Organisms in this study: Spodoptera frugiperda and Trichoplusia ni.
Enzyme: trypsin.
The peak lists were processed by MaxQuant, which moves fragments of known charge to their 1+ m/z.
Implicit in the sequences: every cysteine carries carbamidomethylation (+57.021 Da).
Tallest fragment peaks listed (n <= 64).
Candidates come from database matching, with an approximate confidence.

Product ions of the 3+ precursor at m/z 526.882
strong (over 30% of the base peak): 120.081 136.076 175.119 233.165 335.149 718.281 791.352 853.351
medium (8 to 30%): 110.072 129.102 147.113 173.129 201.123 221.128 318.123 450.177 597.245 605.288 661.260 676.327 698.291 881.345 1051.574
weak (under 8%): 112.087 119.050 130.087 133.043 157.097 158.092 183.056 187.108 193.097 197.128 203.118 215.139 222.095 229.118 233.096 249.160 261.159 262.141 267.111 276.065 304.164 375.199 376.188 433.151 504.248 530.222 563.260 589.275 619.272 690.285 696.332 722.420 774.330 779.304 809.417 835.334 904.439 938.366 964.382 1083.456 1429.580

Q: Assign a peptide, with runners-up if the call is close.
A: MEREDGYTFDCR [almost certain, 99%]

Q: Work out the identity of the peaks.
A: 175.119 [y1], 335.149 [y2], 450.177 [y3], 597.245 [y4], 698.291 [y5], 661.260 [b5], 718.281 [b6], 881.345 [b7], 158.092 [y1-NH3], 318.123 [y2-NH3], 433.151 [y3-NH3], 1429.580 [y11-H2O], 964.382 [b8-H2O], 233.096 [a2], 690.285 [a6], 853.351 [a7], 276.065 [DC internal], 530.222 [ERED internal], 112.087 [imm(R-NH3)], 120.081 [imm(F)], 133.043 [imm(C(cam))], 136.076 [imm(Y)]